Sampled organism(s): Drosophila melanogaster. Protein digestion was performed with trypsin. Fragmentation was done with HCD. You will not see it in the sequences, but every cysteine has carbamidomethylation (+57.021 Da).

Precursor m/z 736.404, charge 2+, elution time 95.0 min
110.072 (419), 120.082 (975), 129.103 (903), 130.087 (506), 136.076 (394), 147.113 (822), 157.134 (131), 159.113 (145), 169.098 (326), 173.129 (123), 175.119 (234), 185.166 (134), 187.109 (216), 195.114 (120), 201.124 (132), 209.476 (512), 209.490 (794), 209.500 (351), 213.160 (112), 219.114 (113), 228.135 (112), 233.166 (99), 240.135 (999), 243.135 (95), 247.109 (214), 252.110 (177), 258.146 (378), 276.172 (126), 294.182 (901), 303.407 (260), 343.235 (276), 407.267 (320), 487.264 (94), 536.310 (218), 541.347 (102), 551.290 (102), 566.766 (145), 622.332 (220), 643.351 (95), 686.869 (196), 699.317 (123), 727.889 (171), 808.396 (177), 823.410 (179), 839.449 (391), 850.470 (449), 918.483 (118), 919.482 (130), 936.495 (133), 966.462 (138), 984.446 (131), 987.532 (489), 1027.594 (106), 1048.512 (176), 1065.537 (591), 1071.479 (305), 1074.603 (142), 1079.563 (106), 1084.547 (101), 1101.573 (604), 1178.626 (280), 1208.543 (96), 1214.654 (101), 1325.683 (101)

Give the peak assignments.
147.113: y1 +K, 294.182: y2 +F, 407.267: y3 +L, 536.310: y4 +E, 850.470: y7 +NSI, 987.532: y8 +H, 1101.573: y9 +N, 551.290: y9^2+, 1214.654: y10 +I, 643.351: y11^2+ +A, 686.869: y12^2+ +S, 187.109: b2 +VS, 258.146: b3 +A, 622.332: b6 +INH, 823.410: b8 +NS, 936.495: b9 +I, 1065.537: b10 +E, 1178.626: b11 +L, 1325.683: b12 +F, 129.103: y1-H2O, 130.087: y1-NH3, 276.172: y2-H2O, 1084.547: y9-NH3, 169.098: b2-H2O, 240.135: b3-H2O, 918.483: b9-H2O, 1048.512: b10-NH3, 159.113: a2, 727.889: parent-NH3^2+, 228.135: IN internal, 243.135: IE internal, 252.110: NH internal, 110.072: immonium H, 120.082: immonium F, 919.482: b9-H2O isotope

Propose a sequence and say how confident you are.
1. VSAINHNSIELFK	0.99
Likely co-fragmented peptide: ISGASEKDIVHSGLDYTMER [z=3] - 175.119: y1, 201.124: b2, 699.317: y5, 984.446: y8, 1071.479: y9, 1208.543: y10